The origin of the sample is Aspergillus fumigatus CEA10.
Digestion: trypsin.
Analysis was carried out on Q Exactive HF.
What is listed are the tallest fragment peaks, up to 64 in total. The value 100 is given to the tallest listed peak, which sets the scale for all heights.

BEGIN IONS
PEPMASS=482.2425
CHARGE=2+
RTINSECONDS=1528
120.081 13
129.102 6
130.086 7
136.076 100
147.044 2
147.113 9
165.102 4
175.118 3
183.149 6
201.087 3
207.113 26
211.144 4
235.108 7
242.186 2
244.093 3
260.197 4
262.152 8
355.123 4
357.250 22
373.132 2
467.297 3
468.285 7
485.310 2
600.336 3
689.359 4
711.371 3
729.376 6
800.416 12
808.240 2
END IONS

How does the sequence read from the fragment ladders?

A neutral mass of 962.470 Da follows from the precursor at m/z 482.2425 with charge 2+.

y-ion series, C-terminus onward, starting at 19.018 (water plus a proton):
y1 147.113: +128.095 = K
y2 260.197: +113.084 = L/I
y3 357.250: +97.053 = P
y4 485.310: +128.060 = Q
y5 600.336: +115.026 = D
y6 729.376: +129.040 = E
y7 800.416: +71.040 = A
Going from the last y ion to the whole peptide (MH+): 163.06 = Y

The matched peptide reads YAEDQPLK and has a calculated mass of 962.471 Da. The steps do not tell L from I, so the letters chosen there are not shown by the ladders.

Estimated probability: 0.99
Peak assignments: 136.076 (imm. Y); 207.113 (a2+); 357.250 (y3+); 800.416 (y7+); 147.113 (y1+); 468.285 (y4-NH3+); 235.108 (b2+); 130.086 (y1-NH3+); 729.376 (y6+); 183.149 (int. PL-CO); 129.102 (y1-H2O+); 211.144 (int. PL); 260.197 (y2+); 244.093 (int. DQ); 201.087 (int. AE); 467.297 (y4-H2O+); 600.336 (y5+); 711.371 (y6-H2O+); 485.310 (y4+); 242.186 (y2-H2O+)